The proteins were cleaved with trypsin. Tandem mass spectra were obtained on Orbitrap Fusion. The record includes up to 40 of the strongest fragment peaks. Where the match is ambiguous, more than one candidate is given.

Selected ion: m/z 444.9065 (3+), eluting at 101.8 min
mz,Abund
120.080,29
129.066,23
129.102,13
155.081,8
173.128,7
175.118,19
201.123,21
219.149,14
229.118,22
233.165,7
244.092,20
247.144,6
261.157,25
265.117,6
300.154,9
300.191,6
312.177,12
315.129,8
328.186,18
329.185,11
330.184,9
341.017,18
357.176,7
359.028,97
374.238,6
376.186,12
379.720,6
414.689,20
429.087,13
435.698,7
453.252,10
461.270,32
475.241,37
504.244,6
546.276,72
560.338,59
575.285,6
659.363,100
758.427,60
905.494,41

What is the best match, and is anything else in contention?
AGADLFVLAYHR [99%]

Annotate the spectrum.
175.118 [y1], 312.177 [y2], 475.241 [y3], 546.276 [y4], 659.363 [y5], 330.184 [y5++], 758.427 [y6], 379.720 [y6++], 905.494 [y7], 453.252 [y7++], 129.066 [b2], 315.129 [b4], 575.285 [b6], 201.123 [DL-CO internal], 219.149 [FV-CO internal], 229.118 [DL internal], 233.165 [LF-CO internal], 244.092 [GAD internal], 247.144 [FV internal], 261.157 [LF internal], 300.154 [ADL internal], 357.176 [GADL internal], 376.186 [DLF internal], 120.080 [Imm-F]